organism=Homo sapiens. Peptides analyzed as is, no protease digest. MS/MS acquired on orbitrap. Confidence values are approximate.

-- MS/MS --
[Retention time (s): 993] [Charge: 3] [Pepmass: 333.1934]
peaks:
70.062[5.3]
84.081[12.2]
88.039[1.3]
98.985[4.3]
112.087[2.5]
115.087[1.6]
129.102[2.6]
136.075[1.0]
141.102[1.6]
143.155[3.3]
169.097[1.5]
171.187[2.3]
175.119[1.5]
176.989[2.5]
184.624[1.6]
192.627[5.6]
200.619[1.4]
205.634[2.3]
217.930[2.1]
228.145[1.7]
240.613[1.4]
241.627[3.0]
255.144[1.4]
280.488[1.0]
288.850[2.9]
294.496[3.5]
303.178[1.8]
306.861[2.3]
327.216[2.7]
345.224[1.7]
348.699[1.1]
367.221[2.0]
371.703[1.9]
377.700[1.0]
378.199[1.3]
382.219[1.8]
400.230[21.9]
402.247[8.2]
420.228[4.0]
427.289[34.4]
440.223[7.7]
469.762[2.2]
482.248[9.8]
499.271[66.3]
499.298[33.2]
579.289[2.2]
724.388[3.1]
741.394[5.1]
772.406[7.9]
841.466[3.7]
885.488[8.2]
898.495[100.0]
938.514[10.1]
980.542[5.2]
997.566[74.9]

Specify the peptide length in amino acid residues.
Residues: 9.

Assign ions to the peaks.
345.224 [y3], 402.247 [y4], 499.298 [y5], 841.466 [y8], 228.145 [b2], 192.627 [b3^2], 499.271 [b4], 724.388 [b7], 327.216 [y3-H2O], 367.221 [b3-NH3], 482.248 [b4-NH3], 241.627 [b4-NH3^2], 997.566 [parent], 382.219 [internal PGAR], 440.223 [internal ARDP], 88.039 [D immonium], 112.087 [R-NH3 immonium]

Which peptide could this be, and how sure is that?
RARDPGARV
Assignment confidence: confident

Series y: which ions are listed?
y3, y4, y5 and y8.